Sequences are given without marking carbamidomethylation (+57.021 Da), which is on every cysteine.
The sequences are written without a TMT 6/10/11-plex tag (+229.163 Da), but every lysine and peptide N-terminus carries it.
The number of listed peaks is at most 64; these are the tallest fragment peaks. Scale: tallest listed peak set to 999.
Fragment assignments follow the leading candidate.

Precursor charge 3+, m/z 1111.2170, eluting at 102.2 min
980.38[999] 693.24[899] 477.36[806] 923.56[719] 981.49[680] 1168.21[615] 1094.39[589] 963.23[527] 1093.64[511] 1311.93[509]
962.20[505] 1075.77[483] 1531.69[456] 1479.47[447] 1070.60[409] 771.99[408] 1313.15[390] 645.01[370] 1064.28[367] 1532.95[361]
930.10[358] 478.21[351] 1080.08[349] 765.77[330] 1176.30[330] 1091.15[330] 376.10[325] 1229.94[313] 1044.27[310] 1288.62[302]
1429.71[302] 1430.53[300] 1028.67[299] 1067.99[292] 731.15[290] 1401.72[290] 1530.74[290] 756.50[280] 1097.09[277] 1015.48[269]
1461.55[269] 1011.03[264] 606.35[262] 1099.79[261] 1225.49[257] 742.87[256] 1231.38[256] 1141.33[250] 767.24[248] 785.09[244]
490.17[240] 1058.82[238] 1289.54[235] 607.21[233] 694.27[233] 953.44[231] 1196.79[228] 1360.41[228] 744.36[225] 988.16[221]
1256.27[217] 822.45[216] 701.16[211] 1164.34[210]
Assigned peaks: 376.10 [y1 +K]; 477.36 [y2 +T]; 606.35 [y3 +E]; 693.24 [y4 +S]; 923.56 [y6 +TE]; 980.38 [y7 +G]; 1044.27 [b7]; 1288.62 [b9 +ML]; 1401.72 [b10 +L]; 1530.74 [b11 +E]; 1075.77 [b16++]; 1176.30 [b18++ +TT]; 1164.34 [y9-H2O]; 822.45 [y5 or b12-H2O++]; 478.21 [y2 iso1]; 694.27 [y4 iso1]; 981.49 [y7 iso1]; 1289.54 [b9 iso1]
Top hit: LIDETQDMLLEMLEDMTTGTESETK
Match confidence: 0.99
Modified residues: only the fixed ones | Molecular formula: C134[13C]8H237N29[15N]2O53S3 | Precursor mass error: +3.5 ppm | Explained intensity: 35% | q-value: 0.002 | Organism: Homo sapiens

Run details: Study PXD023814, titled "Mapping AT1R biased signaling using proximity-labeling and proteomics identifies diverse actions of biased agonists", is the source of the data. Derived from Homo sapiens. Conditions of this sample: material: cells (streptavidin-enriched proximity-labeled proteins); genotype: doxycycline-inducible AT1R-APEX overexpression; extract: biotin-streptavidin enrichment; method: TMT multiplexed labeling, Orbitrap. The enzyme used for digestion was trypsin. Fragmentation used: CID. The fragment scans are low resolution (about ±0.5 m/z).